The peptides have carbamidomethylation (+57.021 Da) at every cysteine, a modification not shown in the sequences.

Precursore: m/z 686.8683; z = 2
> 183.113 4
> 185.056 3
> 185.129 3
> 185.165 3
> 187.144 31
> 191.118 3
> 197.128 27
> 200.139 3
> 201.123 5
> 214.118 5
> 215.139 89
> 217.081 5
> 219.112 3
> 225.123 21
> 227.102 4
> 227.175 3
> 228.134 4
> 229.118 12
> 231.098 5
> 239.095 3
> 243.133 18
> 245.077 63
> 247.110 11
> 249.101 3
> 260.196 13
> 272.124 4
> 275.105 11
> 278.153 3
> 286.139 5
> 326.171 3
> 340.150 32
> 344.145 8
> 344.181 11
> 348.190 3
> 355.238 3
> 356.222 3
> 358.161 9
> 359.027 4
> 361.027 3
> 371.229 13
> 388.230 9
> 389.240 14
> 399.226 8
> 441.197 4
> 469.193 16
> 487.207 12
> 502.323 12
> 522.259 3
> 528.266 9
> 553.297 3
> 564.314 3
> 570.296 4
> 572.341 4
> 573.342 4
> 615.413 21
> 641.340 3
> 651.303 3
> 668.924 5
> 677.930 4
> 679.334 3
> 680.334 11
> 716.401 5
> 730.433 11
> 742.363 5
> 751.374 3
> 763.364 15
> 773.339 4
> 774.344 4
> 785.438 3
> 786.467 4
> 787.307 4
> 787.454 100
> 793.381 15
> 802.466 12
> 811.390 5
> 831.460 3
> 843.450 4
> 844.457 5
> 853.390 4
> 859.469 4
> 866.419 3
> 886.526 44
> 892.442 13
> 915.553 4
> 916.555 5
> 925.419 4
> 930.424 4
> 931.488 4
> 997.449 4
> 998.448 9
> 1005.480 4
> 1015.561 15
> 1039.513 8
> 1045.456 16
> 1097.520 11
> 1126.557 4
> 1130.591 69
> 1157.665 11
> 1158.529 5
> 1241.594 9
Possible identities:
1. EIDEVGDLLQ(+0.98)LK (0.99)
Monoisotopic mass: 1371.7133 Da; Precursor error: +6.3 ppm; Matched intensity: 59%; Protein's organism: Homo sapiens; Residues the ladder does not order: E1-I2, L11-K12
Assignments: 201.123 -> int. ID-CO, 215.139 -> a2, 217.081 -> int. DE-CO, 225.123 -> b2-H2O, 227.175 -> int. LL, 229.118 -> int. ID, 243.133 -> b2, 245.077 -> int. DE, 260.196 -> y2, 272.124 -> int. VGD, 286.139 -> int. EVG, 340.150 -> b3-H2O, 344.145 -> int. DEV, 358.161 -> b3, 371.229 -> y3-H2O, 389.240 -> y3, 399.226 -> int. GDLL, 469.193 -> b4-H2O, 487.207 -> b4, 502.323 -> y4, 615.413 -> y5, 730.433 -> y6, 787.454 -> y7, 853.390 -> b8-H2O, 886.526 -> y8, 1015.561 -> y9, 1130.591 -> y10

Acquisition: Sample species: Homo sapiens. Experimental condition: run type: fraction series; material: cell lysate tryptic digest; method: 2D SCX-RP UHPLC-MS/MS, long gradients; fraction: SCX 10 mM salt step. The proteins had been digested by trypsin. Frag. method: HCD.